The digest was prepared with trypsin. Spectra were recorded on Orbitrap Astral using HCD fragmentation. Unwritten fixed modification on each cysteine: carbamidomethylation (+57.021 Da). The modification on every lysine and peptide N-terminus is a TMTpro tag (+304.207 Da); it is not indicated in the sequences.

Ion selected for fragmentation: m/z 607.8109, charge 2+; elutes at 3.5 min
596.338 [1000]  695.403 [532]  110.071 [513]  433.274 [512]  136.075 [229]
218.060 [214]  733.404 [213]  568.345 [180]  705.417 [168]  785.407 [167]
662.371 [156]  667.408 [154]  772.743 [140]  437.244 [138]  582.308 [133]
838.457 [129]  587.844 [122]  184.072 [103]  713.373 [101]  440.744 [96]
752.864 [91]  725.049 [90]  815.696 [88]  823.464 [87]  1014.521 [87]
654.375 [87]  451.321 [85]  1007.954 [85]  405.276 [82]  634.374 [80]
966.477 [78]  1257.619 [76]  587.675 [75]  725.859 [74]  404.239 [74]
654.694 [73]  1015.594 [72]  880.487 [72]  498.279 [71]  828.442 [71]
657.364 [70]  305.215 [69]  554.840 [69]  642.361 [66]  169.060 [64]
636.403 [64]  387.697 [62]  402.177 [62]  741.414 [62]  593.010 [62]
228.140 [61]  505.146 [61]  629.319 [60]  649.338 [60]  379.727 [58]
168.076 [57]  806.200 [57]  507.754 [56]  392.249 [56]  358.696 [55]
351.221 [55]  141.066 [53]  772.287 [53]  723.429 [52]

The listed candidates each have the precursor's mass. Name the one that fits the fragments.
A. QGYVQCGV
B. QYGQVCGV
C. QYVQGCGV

C fits best.

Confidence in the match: 95%
Peak assignments:
  433.274 b1
  596.338 b2
  695.403 b3
  823.464 b4
  880.487 b5
  405.276 a1
  568.345 a2
  667.408 a3
  136.075 Imm-Y
  305.215 tag ion
Apparently also in the isolation window: DLEAHIDSANK/3 at m/z 607.67, with y1 451.321, y3 636.403, b3 662.371, y4 723.429, b4 733.404, y5 838.457